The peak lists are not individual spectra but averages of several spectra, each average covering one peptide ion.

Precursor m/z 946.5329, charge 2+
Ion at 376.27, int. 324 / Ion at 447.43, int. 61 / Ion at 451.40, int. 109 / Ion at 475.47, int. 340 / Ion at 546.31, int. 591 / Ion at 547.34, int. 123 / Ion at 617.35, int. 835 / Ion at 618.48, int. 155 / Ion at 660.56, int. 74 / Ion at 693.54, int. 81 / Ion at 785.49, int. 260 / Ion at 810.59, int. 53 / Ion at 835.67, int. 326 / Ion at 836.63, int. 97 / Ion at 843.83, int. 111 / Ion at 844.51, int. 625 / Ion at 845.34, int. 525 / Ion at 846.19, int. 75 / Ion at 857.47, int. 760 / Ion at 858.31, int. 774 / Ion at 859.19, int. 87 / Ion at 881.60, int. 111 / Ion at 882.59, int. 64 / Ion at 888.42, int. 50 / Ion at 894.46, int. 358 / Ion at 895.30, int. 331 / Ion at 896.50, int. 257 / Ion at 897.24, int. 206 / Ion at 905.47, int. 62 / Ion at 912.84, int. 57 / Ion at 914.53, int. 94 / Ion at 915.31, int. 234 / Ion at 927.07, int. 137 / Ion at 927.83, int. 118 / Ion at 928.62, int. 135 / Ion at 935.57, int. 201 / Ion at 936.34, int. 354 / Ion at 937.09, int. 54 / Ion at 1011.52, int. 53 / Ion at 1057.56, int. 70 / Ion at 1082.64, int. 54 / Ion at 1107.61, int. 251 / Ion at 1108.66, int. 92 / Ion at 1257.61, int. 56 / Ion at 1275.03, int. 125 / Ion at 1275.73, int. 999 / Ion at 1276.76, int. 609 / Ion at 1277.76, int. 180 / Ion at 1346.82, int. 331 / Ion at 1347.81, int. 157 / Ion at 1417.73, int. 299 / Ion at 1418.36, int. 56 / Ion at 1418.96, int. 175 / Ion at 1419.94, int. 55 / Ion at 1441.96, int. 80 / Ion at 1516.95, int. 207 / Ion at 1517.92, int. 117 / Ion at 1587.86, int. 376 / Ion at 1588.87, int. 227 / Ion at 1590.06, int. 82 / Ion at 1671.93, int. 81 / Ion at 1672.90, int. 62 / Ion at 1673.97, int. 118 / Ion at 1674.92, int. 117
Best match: [iTRAQ8plex]-AVAAPAPEATEEK[iTRAQ8plex], confident
PTMs: an iTRAQ 8-plex tag on the N-terminus and an iTRAQ 8-plex tag on K13; Calculated mass: 1891.0512 Da; Intensity explained: 44%; Protein's organism: Arabidopsis thaliana
Peak assignments: 376.27 b1, 447.43 a2, 451.40 y1, 475.47 b2, 546.31 b3, 547.34 b3 13C, 617.35 b4, 618.48 b4 13C, 785.49 b6, 810.59 y4, 881.60 y5, 1011.52 b8, 1082.64 b9, 1107.61 y7, 1108.66 y7 13C, 1257.61 y9-H2O, 1275.73 y9, 1276.76 y9 13C, 1346.82 y10, 1347.81 y10 13C, 1417.73 y11, 1441.96 b12, 1516.95 y12, 1517.92 y12 13C

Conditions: The biological source of the sample is Arabidopsis thaliana. Ion dissociation was performed by CID. Expect fragment mass errors of up to 0.5 m/z.